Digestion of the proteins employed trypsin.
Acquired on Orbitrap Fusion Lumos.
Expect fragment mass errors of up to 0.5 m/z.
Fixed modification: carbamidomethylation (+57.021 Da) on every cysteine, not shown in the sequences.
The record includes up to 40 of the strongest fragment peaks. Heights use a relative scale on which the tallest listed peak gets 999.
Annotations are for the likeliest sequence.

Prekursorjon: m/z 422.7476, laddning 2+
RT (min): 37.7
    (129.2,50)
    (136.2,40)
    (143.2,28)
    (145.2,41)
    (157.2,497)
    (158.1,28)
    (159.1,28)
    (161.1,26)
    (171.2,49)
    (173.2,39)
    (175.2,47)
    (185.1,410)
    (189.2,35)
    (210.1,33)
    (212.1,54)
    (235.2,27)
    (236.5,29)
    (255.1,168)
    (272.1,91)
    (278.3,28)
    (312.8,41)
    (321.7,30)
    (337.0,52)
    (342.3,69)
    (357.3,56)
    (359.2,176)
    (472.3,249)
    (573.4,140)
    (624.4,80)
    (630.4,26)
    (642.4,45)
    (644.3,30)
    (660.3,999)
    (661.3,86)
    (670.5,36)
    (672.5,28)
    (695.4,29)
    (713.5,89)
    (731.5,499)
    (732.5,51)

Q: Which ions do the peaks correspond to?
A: 175.2 y1+ | 359.2 y3+ | 472.3 y4+ | 660.3 y6+ | 731.5 y7+ | 185.1 b2+ | 670.5 b7+ | 713.5 y7-H2O+ | 157.2 a2+ | 255.1 y2-NH3+ or b3-NH3+ | 272.1 y2+ or b3+ | 573.4 y5+ or b6+ | 661.3 y6+ M+1 | 732.5 y7+ M+1

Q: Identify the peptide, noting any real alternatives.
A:
- IASTLSPR 99%

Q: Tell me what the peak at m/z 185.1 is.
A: m/z 185.1 is assigned as b2+, that is, the first 2 residues (IA), charge 1+.